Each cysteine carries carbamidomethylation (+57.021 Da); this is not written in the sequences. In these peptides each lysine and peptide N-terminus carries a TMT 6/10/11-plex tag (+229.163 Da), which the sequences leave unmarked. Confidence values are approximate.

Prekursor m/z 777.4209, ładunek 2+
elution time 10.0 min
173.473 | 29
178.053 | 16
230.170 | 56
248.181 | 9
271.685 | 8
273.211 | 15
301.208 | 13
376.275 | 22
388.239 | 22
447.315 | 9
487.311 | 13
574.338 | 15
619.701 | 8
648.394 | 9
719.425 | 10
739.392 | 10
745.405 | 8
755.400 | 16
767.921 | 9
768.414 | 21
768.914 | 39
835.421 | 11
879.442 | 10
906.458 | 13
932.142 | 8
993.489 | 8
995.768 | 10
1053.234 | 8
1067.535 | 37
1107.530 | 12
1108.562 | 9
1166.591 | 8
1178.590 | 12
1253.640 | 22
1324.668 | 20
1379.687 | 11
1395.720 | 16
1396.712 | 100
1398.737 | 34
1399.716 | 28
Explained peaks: 376.275 -> y1, 447.315 -> y2, 648.394 -> y4, 719.425 -> y5, 1067.535 -> y8, 1253.640 -> y10, 301.208 -> b1, 388.239 -> b2, 487.311 -> b3, 574.338 -> b4, 835.421 -> b6, 906.458 -> b7, 993.489 -> b8, 1107.530 -> b9, 273.211 -> a1, 768.414 -> prec-18^2, 768.914 -> prec-17^2, 230.170 -> intact tag
Peptide candidates:
1. ASVSTCASNAK, 0.99
Modifications: only the fixed ones
Chemical formula: C58[13C]8H114N16[15N]2O22S
Calculated mass: 1552.8285 Da
Matched intensity: 47%
Bond coverage: 9 of 10
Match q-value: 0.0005
Protein's organism: Chlamydomonas reinhardtii
Measured neutral mass: 1552.827 Da
Residues the ladder does not order: T5-C6

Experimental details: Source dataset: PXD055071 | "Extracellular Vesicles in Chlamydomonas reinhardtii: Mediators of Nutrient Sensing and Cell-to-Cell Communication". Organism: Chlamydomonas reinhardtii. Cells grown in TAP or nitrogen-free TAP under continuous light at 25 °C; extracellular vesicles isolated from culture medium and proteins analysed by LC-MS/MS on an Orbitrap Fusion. Recorded for this sample: material: extracellular vesicles from culture medium. Peptides were generated by digestion with trypsin. Peptides were fragmented with HCD and the spectra were recorded on Orbitrap Fusion.